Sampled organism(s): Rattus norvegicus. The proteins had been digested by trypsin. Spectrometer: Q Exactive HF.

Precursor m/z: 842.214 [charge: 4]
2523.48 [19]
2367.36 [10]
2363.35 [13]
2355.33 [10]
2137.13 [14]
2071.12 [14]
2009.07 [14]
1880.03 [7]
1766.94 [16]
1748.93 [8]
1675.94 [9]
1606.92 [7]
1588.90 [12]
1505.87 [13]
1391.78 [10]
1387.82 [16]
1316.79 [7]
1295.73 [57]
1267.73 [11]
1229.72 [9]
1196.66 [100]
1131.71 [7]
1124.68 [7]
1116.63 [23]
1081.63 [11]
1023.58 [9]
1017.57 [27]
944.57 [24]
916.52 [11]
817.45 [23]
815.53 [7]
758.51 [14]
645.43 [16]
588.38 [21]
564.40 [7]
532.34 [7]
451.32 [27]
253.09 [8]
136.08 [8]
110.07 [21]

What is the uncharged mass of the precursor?
3364.827 Da, from (m/z − 1.00728) × 4.

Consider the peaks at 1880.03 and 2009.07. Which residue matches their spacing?
The two peaks differ by 129.04; this matches glutamate (E), residue mass 129.04.

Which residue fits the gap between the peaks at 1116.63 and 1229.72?
Observed difference: 113.09. Matching residue: leucine or isoleucine (L/I). Residue mass: 113.08.

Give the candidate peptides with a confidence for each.
- (+304.21)-NLLLGEHDVPLTC(+57.02)IEQIVTVNDHK(+304.21) (0.99)

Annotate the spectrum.
110.07 immonium H, 253.09 int. HD, 451.32 y1, 532.34 b2, 588.38 y2, 645.43 b3, 758.51 b4, 815.53 b5, 817.45 y4, 916.52 y5, 944.57 b6, 1017.57 y6, 1081.63 b7, 1116.63 y7, 1196.66 b8, 1229.72 y8, 1267.73 a9, 1295.73 b9, 1505.87 b11, 1588.90 b12-18, 1606.92 b12, 1748.93 b13-18, 1766.94 b13, 1880.03 b14, 2009.07 b15, 2071.12 y15, 2137.13 b16